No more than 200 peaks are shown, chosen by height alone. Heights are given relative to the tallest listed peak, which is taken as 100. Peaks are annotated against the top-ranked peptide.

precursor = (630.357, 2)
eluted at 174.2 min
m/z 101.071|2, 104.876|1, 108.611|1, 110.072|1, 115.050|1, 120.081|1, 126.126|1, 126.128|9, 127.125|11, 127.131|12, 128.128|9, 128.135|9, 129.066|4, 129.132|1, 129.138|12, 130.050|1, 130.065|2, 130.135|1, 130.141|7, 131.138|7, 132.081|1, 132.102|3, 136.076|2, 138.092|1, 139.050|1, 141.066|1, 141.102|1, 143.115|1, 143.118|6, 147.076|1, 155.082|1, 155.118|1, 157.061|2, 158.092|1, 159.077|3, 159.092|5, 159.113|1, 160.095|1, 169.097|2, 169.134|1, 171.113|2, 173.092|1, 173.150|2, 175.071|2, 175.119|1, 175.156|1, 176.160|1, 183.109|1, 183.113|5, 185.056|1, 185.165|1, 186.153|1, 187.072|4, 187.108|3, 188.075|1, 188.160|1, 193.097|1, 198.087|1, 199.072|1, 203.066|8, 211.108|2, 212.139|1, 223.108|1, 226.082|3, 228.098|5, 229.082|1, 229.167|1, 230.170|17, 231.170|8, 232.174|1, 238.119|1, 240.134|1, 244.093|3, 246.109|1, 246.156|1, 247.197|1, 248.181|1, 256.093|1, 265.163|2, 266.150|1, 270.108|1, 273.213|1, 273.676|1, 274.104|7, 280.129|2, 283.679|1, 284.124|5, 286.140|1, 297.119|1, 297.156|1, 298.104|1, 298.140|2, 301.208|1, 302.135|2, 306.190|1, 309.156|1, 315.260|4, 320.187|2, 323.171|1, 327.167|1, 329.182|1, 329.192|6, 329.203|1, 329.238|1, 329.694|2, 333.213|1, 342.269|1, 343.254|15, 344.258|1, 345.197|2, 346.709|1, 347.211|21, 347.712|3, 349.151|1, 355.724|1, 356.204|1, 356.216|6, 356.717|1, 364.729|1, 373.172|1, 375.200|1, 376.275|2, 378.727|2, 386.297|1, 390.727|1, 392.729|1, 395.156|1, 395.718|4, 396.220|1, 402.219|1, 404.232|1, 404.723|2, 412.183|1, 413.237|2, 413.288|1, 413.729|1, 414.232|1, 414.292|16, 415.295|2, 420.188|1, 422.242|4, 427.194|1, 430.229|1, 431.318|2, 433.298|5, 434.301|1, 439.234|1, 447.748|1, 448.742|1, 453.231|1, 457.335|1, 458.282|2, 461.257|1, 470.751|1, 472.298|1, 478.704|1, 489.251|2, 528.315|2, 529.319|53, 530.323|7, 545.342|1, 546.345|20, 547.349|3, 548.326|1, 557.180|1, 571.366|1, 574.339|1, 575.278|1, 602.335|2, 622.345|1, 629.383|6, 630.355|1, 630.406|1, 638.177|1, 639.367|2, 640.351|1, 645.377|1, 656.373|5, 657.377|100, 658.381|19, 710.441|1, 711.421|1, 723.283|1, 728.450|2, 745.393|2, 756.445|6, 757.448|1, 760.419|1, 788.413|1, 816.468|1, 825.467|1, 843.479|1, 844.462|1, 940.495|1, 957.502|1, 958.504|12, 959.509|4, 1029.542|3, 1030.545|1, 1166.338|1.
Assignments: 132.102 is y1, 231.170 is y2, 343.254 is b1, 414.292 is b2, 529.319 is b3, 657.377 is b4, 756.445 is b5, 843.479 is b6, 958.504 is b7, 1029.542 is b8, 639.367 is b4-H2O, 640.351 is b4-NH3, 825.467 is b6-H2O, 940.495 is b7-H2O, 315.260 is a1, 386.297 is a2, 629.383 is a4, 728.450 is a5, 630.355 is prec++, 143.118 is internal AV-CO, 159.077 is internal AD-CO, 159.113 is internal VS-CO, 169.097 is internal VS-H2O, 171.113 is internal AV, 175.071 is internal SD-CO, 185.056 is internal SD-H2O, 187.072 is internal AD, 187.108 is internal VS, 203.066 is internal SD, 244.093 is internal DQ, 256.093 is internal SDA-H2O, 274.104 is internal SDA, 284.124 is internal VSD-H2O, 286.140 is internal DAV, 302.135 is internal VSD, 373.172 is internal VSDA, 101.071 is immonium Q, 230.170 is cleaved tag, 126.126 is reporter ion, 126.128 is reporter ion, 127.125 is reporter ion, 127.131 is reporter ion, 128.128 is reporter ion, 128.135 is reporter ion, 129.132 is reporter ion, 129.138 is reporter ion, 130.135 is reporter ion, 130.141 is reporter ion, 131.138 is reporter ion, 188.075 is internal AD iso1, 232.174 is y2 iso1, 344.258 is b1 iso1, 415.295 is b2 iso1, 530.323 is b3 iso1, 658.381 is b4 iso1, 757.448 is b5 iso1, 959.509 is b7 iso1, 1030.545 is b8 iso1
Assignment: [TMT6plex]-LADQVSDAVL - 0.99
Chemical formula: C52[13C]4H95N12[15N]O19 | Theoretical neutral mass: 1258.6972 Da | Cleavages seen: 9 of 9 | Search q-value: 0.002 | Observed mass: 1258.699 Da | Termini: one end was not made by the enzyme

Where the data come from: Sample species: Emiliania huxleyi. The digest was prepared with trypsin. MS instrument: Q Exactive HF | fragmentation: HCD.